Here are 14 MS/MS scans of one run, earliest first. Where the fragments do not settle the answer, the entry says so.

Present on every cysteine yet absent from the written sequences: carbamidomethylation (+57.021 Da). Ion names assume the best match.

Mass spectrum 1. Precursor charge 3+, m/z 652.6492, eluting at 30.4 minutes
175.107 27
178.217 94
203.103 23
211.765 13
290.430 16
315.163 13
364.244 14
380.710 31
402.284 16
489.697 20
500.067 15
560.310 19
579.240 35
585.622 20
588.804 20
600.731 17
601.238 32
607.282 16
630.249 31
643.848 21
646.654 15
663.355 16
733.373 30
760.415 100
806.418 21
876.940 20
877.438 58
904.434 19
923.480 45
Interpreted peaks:
y3 +VKR	402.284
y5 +TC	663.355
y6 +P	760.415
y6^2	380.710
y7 +Y	923.480
y12^2	733.373
y14^2 +CQ	877.438
b2 +TT	203.103
b8	904.434
a2	175.107
p-H2O^3	646.654
Proposed peptide: TTCQDGKLEYPTCVKR (high)

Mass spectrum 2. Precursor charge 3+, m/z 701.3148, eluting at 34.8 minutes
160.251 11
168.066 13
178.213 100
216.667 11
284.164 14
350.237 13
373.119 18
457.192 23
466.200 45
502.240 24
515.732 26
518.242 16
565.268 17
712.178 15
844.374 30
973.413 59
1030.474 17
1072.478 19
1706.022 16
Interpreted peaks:
y4	518.242
y6 +YY	844.374
y7 +E	973.413
y8 +V	1072.478
b7^2	466.200
b8 +V	1030.474
b8^2	515.732
b9^2 +V	565.268
b7-H2O^2	457.192
Proposed peptide: EEYRHSEVVEYYCNPK (high)

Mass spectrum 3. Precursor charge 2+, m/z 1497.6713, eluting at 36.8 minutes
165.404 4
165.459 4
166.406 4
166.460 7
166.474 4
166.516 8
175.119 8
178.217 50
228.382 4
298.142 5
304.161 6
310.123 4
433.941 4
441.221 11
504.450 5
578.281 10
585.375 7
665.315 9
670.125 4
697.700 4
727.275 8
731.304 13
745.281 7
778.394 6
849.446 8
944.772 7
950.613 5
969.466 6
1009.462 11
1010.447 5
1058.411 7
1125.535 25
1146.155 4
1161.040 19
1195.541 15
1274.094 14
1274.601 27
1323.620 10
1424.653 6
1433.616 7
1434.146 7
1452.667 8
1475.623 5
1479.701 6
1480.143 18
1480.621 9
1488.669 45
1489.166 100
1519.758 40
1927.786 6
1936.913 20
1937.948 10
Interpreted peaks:
y1 +R	175.119
y2 +E	304.161
y3 +H	441.221
y4 +H	578.281
y5 +S	665.315
y6 +L	778.394
y7 +A	849.446
y8 +C	1009.462
y9 +W	1195.541
y10 +K	1323.620
y12 +PV	1519.758
y15 +ECK	1936.913
y18^2 +PTD	1125.535
y19^2 +A	1161.040
y21^2 +PE	1274.094
b7	745.281
b10 +PTD	1058.411
y24-NH3^2	1424.653
b7-H2O	727.275
p-H2O^2	1488.669
p-NH3^2	1489.166
int(PEA)	298.142
int(PTDECK)	731.304
y21^2 isotope	1274.601
Proposed peptide: EGTCPEAPTDECKPVKWCALSHHER (very high)

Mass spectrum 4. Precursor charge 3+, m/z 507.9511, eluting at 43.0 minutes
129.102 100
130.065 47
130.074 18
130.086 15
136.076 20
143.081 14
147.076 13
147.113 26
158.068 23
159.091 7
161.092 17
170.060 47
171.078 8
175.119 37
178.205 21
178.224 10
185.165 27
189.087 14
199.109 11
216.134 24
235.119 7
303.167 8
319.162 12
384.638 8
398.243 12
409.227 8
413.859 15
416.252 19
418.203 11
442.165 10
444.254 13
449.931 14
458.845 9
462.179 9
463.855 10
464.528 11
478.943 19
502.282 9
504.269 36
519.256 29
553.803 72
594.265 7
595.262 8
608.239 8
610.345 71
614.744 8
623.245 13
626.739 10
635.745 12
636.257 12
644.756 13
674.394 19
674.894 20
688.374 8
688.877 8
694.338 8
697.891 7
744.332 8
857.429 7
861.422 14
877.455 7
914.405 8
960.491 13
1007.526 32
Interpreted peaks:
y1 +K	147.113
y3 +GD	319.162
y9	1007.526
y9^2	504.269
y10^2 +V	553.803
y11^2 +L	610.345
y12^2 +K	674.394
y12^3	449.931
y13^3 +S	478.943
b3 +SSK	303.167
b4 +L	416.252
b13^2	688.374
y1-H2O	129.102
y1-NH3	130.086
b3-H2O^2	143.081
b4-H2O	398.243
a2	147.076
p-NH3^3	502.282
y12^2 isotope	674.894
b13^2 isotope	688.877
Proposed peptide: SSKLVSANRLFGDK (high)

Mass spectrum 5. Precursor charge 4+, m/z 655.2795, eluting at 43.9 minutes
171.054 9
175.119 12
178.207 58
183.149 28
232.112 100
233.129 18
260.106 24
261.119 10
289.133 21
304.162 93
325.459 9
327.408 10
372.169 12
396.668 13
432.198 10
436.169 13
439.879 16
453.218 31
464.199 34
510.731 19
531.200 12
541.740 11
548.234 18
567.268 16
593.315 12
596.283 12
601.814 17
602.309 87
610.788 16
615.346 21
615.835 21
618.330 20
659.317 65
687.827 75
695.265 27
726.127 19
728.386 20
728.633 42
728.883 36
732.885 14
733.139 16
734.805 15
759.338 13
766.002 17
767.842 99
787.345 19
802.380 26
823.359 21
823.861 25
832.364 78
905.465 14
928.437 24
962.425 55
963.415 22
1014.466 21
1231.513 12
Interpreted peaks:
y1 +R	175.119
y2 +E	304.162
y7^2	453.218
y8^2 +D	510.731
y9^2 +L	567.268
y10^2 +S	610.788
y11^2 +P	659.317
y11^3	439.879
y12^2 +G	687.827
y13^2 +C	767.842
y14^2 +E	832.364
y16^2 +PY	962.425
b2 +CV	260.106
b4 +CK	548.234
b5 +M(+15.99)	695.265
b6^2 +P	396.668
y13-NH3^2	759.338
y14-H2O^2	823.359
y14-NH3^2	823.861
b4-NH3	531.200
a2	232.112
int(CK)	289.133
int(CKM(+15.99))	436.169
Proposed peptide: CVCKM(+15.99)PYECGPSLDVCARDER (very high)

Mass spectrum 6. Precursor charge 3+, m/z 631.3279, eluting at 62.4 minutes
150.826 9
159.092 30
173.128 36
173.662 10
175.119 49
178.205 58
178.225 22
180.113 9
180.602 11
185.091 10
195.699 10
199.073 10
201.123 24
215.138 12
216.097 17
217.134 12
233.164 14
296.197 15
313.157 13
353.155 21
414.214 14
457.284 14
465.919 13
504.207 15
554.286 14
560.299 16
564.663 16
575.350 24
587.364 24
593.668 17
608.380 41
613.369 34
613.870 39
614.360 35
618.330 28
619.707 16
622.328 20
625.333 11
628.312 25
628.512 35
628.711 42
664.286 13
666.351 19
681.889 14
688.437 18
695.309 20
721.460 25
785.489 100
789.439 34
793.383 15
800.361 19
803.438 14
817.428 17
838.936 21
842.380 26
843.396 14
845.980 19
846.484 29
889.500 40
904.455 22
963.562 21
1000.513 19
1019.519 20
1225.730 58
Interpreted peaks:
y5	608.380
y6 +I	721.460
y8 +NQ	963.562
y14^2	838.936
b2 +SQ	216.097
b3 +H	353.155
b6 +LDN	695.309
b7 +F	842.380
b2-NH3	199.073
Proposed peptide: SQHLDNFSNQIGKLYK (high)

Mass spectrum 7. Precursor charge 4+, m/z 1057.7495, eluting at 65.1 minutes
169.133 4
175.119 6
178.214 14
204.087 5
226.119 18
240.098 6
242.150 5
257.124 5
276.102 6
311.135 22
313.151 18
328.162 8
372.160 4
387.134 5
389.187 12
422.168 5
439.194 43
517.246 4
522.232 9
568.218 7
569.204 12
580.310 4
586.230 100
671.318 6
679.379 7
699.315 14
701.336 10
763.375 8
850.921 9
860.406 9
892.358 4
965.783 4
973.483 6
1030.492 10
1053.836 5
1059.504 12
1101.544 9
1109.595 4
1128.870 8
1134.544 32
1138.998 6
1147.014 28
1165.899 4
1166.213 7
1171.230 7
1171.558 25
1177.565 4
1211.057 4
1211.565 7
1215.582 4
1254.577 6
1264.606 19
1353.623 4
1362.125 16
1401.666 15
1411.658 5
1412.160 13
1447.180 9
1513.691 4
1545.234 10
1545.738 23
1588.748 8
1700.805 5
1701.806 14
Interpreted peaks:
y1 +R	175.119
y6	860.406
y7 +I	973.483
y8 +Q	1101.544
y9 +Y	1264.606
y10 +H	1401.666
y10^2	701.336
y13^2 +NGK	850.921
y18^2	1147.014
y19^2 +K	1211.057
y20^2 +S	1254.577
y22^2 +SQ	1362.125
y23^2 +V	1411.658
y24^2 +A	1447.180
y26^2 +PV	1545.234
y26^3	1030.492
y27^2 +S	1588.748
y27^3	1059.504
y29^3 +PQ	1134.544
b3 +(-17.03)-QAQ	311.135
b4 +Q	439.194
b5 +M(+15.99)	586.230
b6 +I	699.315
b4-NH3	422.168
b5-CH4SO	522.232
b5-H2O	568.218
b5-NH3	569.204
b7-CH4SO	763.375
a6	671.318
int(QP)	226.119
int(IQ)	242.150
int(QQ)	257.124
int(QM(+15.99))	276.102
int(PQS)	313.151
int(AQQ)	328.162
int(QM(+15.99)I)	389.187
int(QQM(+15.99)I)	517.246
int(PQSPVA)	580.310
y19^2 isotope	1211.565
y23^2 isotope	1412.160
y26^2 isotope	1545.738
Proposed peptide: (-17.03)-QAQQM(+15.99)IQPQSPVAVSQSKPGCYDNGKHYQINQQWER (very high)

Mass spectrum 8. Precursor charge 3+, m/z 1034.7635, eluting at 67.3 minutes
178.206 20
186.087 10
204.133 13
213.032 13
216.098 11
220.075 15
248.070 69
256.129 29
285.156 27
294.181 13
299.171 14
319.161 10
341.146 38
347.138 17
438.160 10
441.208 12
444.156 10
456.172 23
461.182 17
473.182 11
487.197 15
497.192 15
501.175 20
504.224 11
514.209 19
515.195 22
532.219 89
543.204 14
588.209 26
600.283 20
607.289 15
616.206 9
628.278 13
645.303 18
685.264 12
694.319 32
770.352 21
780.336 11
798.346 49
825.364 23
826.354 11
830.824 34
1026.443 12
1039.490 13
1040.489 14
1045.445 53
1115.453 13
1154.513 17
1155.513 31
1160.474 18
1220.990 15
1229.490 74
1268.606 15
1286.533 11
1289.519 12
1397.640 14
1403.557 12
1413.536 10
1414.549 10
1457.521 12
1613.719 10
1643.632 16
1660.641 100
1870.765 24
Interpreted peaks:
y2 +GK	204.133
y3 +D	319.161
y5 +CK	607.289
y6 +S	694.319
y7 +M	825.364
y9 +GY	1045.445
y10 +D	1160.474
y11 +E	1289.519
y12 +N	1403.557
y14 +PC	1660.641
y14^2	830.824
y16 +PL	1870.765
y21^2	1229.490
b2 +SC	248.070
b3 +V	347.138
b4 +N	461.182
b5 +A	532.219
b6 +I	645.303
y14-NH3	1643.632
y21-NH3^2	1220.990
b4-NH3	444.156
b5-H2O	514.209
b5-NH3	515.195
b6-NH3	628.278
a2	220.075
a5	504.224
int(NA)	186.087
int(VNA)	285.156
int(NAI)	299.171
int(PDQ)	341.146
int(QCSP)	473.182
int(PDQC)	501.175
int(PDQCS)	588.209
int(PCNED)	616.206
int(PDQCSP)	685.264
Proposed peptide: SCVNAIPDQCSPLPCNEDGYMSCKDGK (very high)

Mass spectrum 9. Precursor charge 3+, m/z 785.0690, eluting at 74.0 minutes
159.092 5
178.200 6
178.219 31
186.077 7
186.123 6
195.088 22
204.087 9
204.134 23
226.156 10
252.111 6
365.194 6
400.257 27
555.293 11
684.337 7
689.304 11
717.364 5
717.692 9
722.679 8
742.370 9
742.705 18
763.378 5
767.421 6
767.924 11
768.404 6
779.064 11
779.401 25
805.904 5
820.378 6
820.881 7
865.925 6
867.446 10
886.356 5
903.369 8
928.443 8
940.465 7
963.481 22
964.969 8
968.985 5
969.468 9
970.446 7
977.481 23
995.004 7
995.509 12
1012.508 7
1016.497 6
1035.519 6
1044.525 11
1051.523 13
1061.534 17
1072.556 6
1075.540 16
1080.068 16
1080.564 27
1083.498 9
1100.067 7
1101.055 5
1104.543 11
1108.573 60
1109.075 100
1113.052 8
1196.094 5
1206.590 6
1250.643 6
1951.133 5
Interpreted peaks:
y2 +GK	204.134
y4 +PV	400.257
y13^2	767.421
y16^2 +YYE	995.004
y18^2 +GL	1080.068
y19^2 +G	1108.573
b2 +HG	195.088
b3 +G	252.111
b4 +L	365.194
b7 +YYE	820.378
b16^2	977.481
b18^2 +PV	1075.540
y2-H2O	186.123
y19-NH3^2	1100.067
p-H2O^3	779.064
p-NH3^3	779.401
y13^2 isotope	767.924
y16^2 isotope	995.509
y18^2 isotope	1080.564
y19^2 isotope	1109.075
Proposed peptide: HGGLYYESMRRPYFPVPVGK (high)

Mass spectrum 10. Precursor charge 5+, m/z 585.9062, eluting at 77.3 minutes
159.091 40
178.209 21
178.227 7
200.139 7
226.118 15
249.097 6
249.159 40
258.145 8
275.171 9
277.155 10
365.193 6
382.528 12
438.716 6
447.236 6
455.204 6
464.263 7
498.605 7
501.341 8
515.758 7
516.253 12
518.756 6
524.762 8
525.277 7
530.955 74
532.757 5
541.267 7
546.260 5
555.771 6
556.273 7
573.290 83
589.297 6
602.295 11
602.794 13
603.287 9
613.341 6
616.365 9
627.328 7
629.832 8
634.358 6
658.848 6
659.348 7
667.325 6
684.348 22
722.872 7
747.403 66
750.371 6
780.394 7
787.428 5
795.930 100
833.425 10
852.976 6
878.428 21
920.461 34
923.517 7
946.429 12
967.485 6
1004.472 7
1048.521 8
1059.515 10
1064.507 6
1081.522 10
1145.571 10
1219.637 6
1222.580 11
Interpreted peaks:
y2 +QK	275.171
y4 +LI	501.341
y5 +D	616.365
y11^2	634.358
y13^2 +PE	747.403
y13^3	498.605
y14^2 +P	795.930
y14^3	530.955
b2 +YL	277.155
b6	750.371
b7 +Q	878.428
b8 +W	1064.507
b8^2	532.757
b10 +SA	1222.580
y2-NH3	258.145
a2	249.159
imm. W	159.091
Proposed peptide: YLDKTEQWSALPPETKDHAVDLIQK (very high)
Probably co-isolated: QHVVYGPWNLPQSGYSHLTR, charge 4, m/z 585.55; its peaks: b3 365.193, b4 464.263, y5 613.341, b5 627.328, b6 684.348, y7 833.425, y8 920.461, b8 967.485, y9 1048.521, b9 1081.522, y10 1145.571

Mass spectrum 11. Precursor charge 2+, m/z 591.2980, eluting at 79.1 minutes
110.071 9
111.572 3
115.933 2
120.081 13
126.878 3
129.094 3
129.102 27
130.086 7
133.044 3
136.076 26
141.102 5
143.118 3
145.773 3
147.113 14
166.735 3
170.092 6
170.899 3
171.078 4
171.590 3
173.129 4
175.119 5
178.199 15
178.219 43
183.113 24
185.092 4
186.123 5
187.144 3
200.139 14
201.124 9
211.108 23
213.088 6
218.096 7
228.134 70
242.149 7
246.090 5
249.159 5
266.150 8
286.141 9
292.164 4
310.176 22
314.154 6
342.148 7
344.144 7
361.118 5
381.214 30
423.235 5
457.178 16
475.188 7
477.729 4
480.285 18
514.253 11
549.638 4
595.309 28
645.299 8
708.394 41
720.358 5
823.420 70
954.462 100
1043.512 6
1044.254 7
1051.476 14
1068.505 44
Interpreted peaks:
y1 +K	147.113
y2 +Y	310.176
y3 +A	381.214
y4 +V	480.285
y5 +D	595.309
y6 +I	708.394
y7 +D	823.420
y8 +M	954.462
y9 +N	1068.505
b2 +LN	228.134
y1-H2O	129.102
y1-NH3	130.086
y2-H2O	292.164
y9-NH3	1051.476
b2-NH3	211.108
b3-NH3	342.148
b4-NH3	457.178
a2	200.139
int(NM-CO)	218.096
int(NM)	246.090
int(DVA)	286.141
int(DID)	344.144
int(NMD)	361.118
int(MDID)	475.188
imm. Y	136.076
Proposed peptide: LNMDIDVAYK (very high)

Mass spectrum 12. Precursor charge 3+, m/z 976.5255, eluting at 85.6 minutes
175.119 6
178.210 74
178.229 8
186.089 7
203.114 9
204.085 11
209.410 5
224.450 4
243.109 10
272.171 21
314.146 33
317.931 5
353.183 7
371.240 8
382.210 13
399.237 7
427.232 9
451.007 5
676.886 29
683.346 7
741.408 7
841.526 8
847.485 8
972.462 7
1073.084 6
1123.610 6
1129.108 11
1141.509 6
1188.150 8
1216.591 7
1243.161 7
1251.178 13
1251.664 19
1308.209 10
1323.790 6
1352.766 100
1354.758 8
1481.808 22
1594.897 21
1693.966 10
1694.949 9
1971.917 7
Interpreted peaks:
y1 +R	175.119
y2 +P	272.171
y3 +V	371.240
y7	841.526
y12	1352.766
y12^2	676.886
y13 +E	1481.808
y13^2	741.408
y14 +L	1594.897
y15 +V	1693.966
y15^2	847.485
y22^2	1251.178
b3 +AGG	186.089
b4 +Q	314.146
b5 +I	427.232
b7 +QQ	683.346
b12-H2O	1216.591
a5	399.237
int(GGQ)	243.109
Proposed peptide: AGGQIQQTSYSIVLEPQGQTQTKLVPR (high)

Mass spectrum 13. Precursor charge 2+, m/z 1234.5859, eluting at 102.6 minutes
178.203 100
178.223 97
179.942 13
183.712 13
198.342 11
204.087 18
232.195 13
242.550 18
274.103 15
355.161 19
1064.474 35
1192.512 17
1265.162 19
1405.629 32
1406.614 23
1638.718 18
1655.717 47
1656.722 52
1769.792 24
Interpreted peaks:
y10	1064.474
y11 +Q	1192.512
y13 +NV	1405.629
y15 +SY	1655.717
b3 +ADS	274.103
y15-NH3	1638.718
b4-H2O	355.161
y15 isotope	1656.722
Proposed peptide: ADSVVDLLSYNVQGSGEATYDHK (low)

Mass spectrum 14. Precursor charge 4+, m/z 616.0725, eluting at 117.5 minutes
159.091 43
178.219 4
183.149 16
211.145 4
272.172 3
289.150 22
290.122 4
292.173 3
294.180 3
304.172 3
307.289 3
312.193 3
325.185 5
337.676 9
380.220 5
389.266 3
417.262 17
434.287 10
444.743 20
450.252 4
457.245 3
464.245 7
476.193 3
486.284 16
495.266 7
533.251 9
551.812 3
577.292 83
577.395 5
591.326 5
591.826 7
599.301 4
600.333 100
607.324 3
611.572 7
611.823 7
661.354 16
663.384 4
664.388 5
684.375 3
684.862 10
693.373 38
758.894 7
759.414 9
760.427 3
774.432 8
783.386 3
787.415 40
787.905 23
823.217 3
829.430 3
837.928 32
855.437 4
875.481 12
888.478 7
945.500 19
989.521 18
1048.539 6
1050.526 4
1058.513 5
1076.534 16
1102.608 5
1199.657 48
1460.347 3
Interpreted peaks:
y2 +PR	272.172
y4 +CT	533.251
y6 +LK	774.432
y7 +T	875.481
y8 +N	989.521
y8^2	495.266
y9 +I	1102.608
y9^2	551.812
y10 +P	1199.657
y10^2	600.333
y11^2 +W	693.373
y12^2 +M	758.894
y14^2 +TG	837.928
b3 +RFI	417.262
b4 +C	577.292
b4^2	289.150
b5^2 +P	337.676
b7 +LT	888.478
b7^2	444.743
b8 +G	945.500
b9 +M	1076.534
y10-H2O^2	591.326
y11-NH3^2	684.862
b8-H2O^2	464.245
a3	389.266
a9	1048.539
p-H2O^4	611.572
p-NH3^4	611.823
int(PL-CO)	183.149
int(PL)	211.145
int(PLT-H2O)	294.180
int(PLT)	312.193
int(PIN)	325.185
imm. W	159.091
y10-H2O^2 isotope	591.826
Proposed peptide: RFICPLTGMWPINTLKCTPR (very high)

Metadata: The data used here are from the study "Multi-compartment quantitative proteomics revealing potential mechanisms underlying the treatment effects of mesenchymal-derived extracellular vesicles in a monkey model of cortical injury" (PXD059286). The specimen is from Macaca mulatta. Experimental condition: material: depleted plasma; health: cortical injury of primary motor cortex; time: 14 days after injury (before second infusion). Enzyme: trypsin. Instrument and fragmentation method: Orbitrap Fusion Lumos, HCD.